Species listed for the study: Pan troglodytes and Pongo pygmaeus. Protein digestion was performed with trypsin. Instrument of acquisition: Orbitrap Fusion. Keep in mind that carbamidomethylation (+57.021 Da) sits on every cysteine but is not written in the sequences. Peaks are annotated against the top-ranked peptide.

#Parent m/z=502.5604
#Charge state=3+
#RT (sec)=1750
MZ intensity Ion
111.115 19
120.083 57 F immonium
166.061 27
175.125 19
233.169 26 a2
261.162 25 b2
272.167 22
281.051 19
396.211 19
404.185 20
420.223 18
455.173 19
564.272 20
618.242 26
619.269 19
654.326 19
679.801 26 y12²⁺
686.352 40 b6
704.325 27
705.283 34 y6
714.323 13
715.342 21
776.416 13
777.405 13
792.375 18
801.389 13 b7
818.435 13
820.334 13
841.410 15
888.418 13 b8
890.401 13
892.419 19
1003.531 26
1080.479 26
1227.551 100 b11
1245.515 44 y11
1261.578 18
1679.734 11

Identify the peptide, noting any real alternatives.
FLRPGDDSSHDLM(ox)
Posterior probability: 95%
Competing matches: nothing close